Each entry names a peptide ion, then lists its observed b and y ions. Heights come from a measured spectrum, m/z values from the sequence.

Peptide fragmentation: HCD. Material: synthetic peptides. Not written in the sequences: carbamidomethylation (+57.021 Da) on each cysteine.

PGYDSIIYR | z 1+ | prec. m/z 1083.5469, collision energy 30
```
155.081, Intensität 2 [b2]
175.119, Intensität 17 [y1]
318.145, Intensität 5 [b3]
338.182, Intensität 7 [y2]
433.172, Intensität 23 [b4]
451.266, Intensität 4 [y3]
520.204, Intensität 14 [b5]
564.350, Intensität 4 [y4]
633.288, Intensität 14 [b6]
651.382, Intensität 100 [y5]
746.372, Intensität 11 [b7]
766.409, Intensität 4 [y6]
909.435, Intensität 4 [b8]
```

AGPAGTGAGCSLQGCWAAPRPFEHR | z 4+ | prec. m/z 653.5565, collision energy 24
```
129.066, Intensität 5 [b2]
175.119, Intensität 5 [y1]
226.119, Intensität 7 [b3]
297.156, Intensität 12 [b4]
312.178, Intensität 6 [y2]
354.177, Intensität 4 [b5]
455.225, Intensität 6 [b6]
469.751, Intensität 7 [y7(2+)]
476.231, Intensität 4 [y11(3+)]
495.239, Intensität 3 [y12(3+)]
505.270, Intensität 12 [y8(2+)]
512.246, Intensität 1 [b7]
537.925, Intensität 8 [y13(3+)]
540.789, Intensität 15 [y9(2+)]
575.619, Intensität 5 [y14(3+)]
583.283, Intensität 4 [b8]
588.289, Intensität 11 [y4]
604.630, Intensität 1 [y15(3+)]
633.828, Intensität 25 [y10(2+)]
657.974, Intensität 2 [y16(3+)]
676.981, Intensität 3 [y17(3+)]
713.844, Intensität 13 [y11(2+)]
719.667, Intensität 3 [y19(3+)]
742.354, Intensität 100 [y12(2+)]
753.350, Intensität 3 [y20(3+)]
772.357, Intensität 9 [y21(3+)]
800.336, Intensität 4 [b10]
806.383, Intensität 86 [y13(2+)]
828.387, Intensität 1 [y23(3+)]
847.394, Intensität 1 [y24(3+)]
862.926, Intensität 8 [y14(2+)]
887.368, Intensität 14 [b11]
906.442, Intensität 10 [y15(2+)]
986.457, Intensität 1 [y16(2+)]
1000.452, Intensität 6 [b12]
1012.465, Intensität 4 [b21(2+)]
1014.968, Intensität 1 [y17(2+)]
1050.486, Intensität 2 [y18(2+)]
1128.510, Intensität 1 [b13]
```

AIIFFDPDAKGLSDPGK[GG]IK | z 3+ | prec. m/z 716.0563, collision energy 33
```
147.113, Intensität 4 [y1]
185.128, Intensität 40 [b2]
260.197, Intensität 7 [y2]
298.213, Intensität 18 [b3]
328.708, Intensität 3 [y5(2+)]
445.281, Intensität 2 [b4]
502.335, Intensität 2 [y3]
559.356, Intensität 3 [y4]
578.838, Intensität 4 [y10(2+)]
614.356, Intensität 10 [y11(2+)]
656.409, Intensität 100 [y5]
671.870, Intensität 2 [y12(2+)]
720.396, Intensität 48 [y13(2+)]
771.436, Intensität 4 [y6]
777.910, Intensität 8 [y14(2+)]
851.444, Intensität 15 [y15(2+)]
858.468, Intensität 10 [y7]
924.978, Intensität 18 [y16(2+)]
971.552, Intensität 4 [y8]
981.520, Intensität 9 [y17(2+)]
1028.573, Intensität 21 [y9]
1156.668, Intensität 6 [y10]
1227.706, Intensität 2 [y11]
1342.733, Intensität 1 [y12]
1439.785, Intensität 3 [y13]
```

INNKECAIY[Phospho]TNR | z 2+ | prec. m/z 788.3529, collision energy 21
```
342.177, Intensität 11 [b3]
390.210, Intensität 16 [y3]
470.272, Intensität 15 [b4]
599.315, Intensität 46 [b5]
617.768, Intensität 35 [y9(2+)]
633.239, Intensität 100 [y4]
674.789, Intensität 100 [y10(2+)]
731.811, Intensität 42 [y11(2+)]
746.323, Intensität 32 [y5]
759.345, Intensität 29 [b6]
817.360, Intensität 37 [y6]
943.467, Intensität 69 [b8]
977.391, Intensität 65 [y7]
1106.434, Intensität 69 [y8]
1186.496, Intensität 11 [b9]
```

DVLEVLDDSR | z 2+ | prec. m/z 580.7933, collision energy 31
```
175.119, Intensität 19 [y1]
215.103, Intensität 88 [b2]
262.151, Intensität 55 [y2]
328.187, Intensität 30 [b3]
377.178, Intensität 13 [y3]
457.229, Intensität 30 [b4]
492.205, Intensität 34 [y4]
605.289, Intensität 67 [y5]
704.357, Intensität 100 [y6]
833.400, Intensität 85 [y7]
946.484, Intensität 56 [y8]
```

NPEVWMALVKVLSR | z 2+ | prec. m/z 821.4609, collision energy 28
```
212.103, Intensität 30 [b2]
341.146, Intensität 28 [b3]
375.235, Intensität 8 [y3]
440.214, Intensität 38 [b4]
474.303, Intensität 12 [y4]
602.398, Intensität 18 [y5]
626.293, Intensität 11 [b5]
701.467, Intensität 15 [y6]
715.913, Intensität 15 [y12(2+)]
757.334, Intensität 11 [b6]
764.439, Intensität 40 [y13(2+)]
814.551, Intensität 20 [y7]
828.371, Intensität 9 [b7]
885.588, Intensität 31 [y8]
1016.628, Intensität 31 [y9]
1040.523, Intensität 10 [b9]
1202.708, Intensität 100 [y10]
1301.776, Intensität 21 [y11]
```

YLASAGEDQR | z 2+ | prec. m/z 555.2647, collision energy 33
```
175.119, Intensität 3 [y1]
277.155, Intensität 42 [b2]
303.178, Intensität 35 [y2]
338.156, Intensität 1 [y6(2+)]
348.192, Intensität 7 [b3]
381.672, Intensität 1 [y7(2+)]
418.204, Intensität 4 [y3]
435.224, Intensität 2 [b4]
547.247, Intensität 2 [y4]
604.269, Intensität 27 [y5]
675.306, Intensität 19 [y6]
762.338, Intensität 42 [y7]
833.375, Intensität 100 [y8]
946.459, Intensität 8 [y9]
```